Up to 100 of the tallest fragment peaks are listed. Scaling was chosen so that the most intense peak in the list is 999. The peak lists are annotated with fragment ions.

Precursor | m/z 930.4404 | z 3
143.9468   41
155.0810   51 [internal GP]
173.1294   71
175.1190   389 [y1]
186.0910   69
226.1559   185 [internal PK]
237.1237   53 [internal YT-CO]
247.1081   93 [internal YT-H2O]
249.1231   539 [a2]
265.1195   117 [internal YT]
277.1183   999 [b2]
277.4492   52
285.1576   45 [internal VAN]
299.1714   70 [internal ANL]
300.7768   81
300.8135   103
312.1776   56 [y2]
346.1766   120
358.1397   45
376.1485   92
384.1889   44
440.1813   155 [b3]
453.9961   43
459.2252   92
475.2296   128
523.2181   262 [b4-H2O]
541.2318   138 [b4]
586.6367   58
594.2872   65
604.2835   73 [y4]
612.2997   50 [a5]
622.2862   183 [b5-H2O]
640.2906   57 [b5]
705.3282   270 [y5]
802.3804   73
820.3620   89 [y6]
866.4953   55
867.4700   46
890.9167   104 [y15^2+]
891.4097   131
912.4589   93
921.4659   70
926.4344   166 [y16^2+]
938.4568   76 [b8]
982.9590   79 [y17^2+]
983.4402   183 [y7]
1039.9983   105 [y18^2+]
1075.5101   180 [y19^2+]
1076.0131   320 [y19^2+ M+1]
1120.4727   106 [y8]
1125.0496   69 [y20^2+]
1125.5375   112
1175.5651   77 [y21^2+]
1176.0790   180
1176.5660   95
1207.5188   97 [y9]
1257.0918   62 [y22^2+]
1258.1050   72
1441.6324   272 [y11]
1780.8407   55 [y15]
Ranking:
1. FEYTVANLAGGPKPHSHYDTEYHR, 0.99
Monoisotopic mass: 2788.2994 Da | Backbone bonds with an ion: 17 of 23 | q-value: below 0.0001 | Order not fixed by the main ion series: F1-E2, G10-K13, P14-H15, E21-Y22

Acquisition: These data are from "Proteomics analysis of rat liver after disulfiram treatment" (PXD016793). Organism of origin: Rattus norvegicus. Conditions of this sample: strain: Sprague-Dawley; material: liver; treatment: disulfiram; dose: 100 mg/kg body weight; medium: standard diet; time: 12 weeks. The proteins underwent trypsin digestion. The instrument was Q Exactive, and the fragmentation method was HCD.